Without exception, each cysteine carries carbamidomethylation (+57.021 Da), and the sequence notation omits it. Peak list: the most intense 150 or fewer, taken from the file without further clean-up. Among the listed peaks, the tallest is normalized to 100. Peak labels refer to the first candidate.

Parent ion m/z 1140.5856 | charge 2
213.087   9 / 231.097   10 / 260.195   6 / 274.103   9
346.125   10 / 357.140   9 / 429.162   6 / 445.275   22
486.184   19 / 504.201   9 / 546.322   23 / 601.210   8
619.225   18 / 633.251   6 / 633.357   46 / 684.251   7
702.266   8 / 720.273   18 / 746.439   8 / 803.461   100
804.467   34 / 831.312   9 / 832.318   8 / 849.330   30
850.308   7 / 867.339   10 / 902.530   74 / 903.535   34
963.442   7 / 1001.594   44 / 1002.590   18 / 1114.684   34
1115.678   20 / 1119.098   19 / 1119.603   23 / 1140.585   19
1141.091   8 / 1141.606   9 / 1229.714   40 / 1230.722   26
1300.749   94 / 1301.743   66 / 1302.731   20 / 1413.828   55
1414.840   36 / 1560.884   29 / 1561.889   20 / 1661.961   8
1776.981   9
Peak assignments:
- 260.195: y2
- 445.275: y4
- 546.322: y5
- 633.357: y6
- 746.439: y7
- 803.461: y8
- 902.530: y9
- 1001.594: y10
- 1114.684: y11
- 1229.714: y12
- 1300.749: y13
- 1413.828: y14
- 1560.884: y15
- 1661.961: y16
- 1776.981: y17
- 274.103: b3
- 504.201: b5
- 619.225: b6
- 720.273: b7
- 867.339: b8
- 357.140: b4-H2O
- 486.184: b5-H2O
- 601.210: b6-H2O
- 702.266: b7-H2O
- 849.330: b8-H2O
- 1140.585: prec 2+
- 213.087: int ET-H2O
- 231.097: int ET
- 346.125: int TED
- 804.467: y8 isotope
- 903.535: y9 isotope
- 1002.590: y10 isotope
- 1115.678: y11 isotope
- 1141.091: prec 2+ isotope
- 1230.722: y12 isotope
- 1301.743: y13 isotope
- 1414.840: y14 isotope
- 1561.889: y15 isotope
Interpretation: SGETEDTFIADLVVGLSTGQIK
Confidence: almost certain, 99%
Mods: none
Precursor error: +1.5 ppm
Matched intensity: 90%
Cleavages seen: 16 of 21
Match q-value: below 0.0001
Protein match: Enolase (DPMN_159151, A0A9D4IQG2)
Location: 374-395
Organism: Dreissena polymorpha
Measured neutral mass: 2279.157 Da
Residues the ladder does not order: S1-E3, T4-E5, G19-Q20, I21-K22

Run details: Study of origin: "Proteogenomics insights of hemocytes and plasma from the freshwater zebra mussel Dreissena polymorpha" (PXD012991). Sample species: Dreissena polymorpha. The protease here was trypsin. Instrument used: Q Exactive.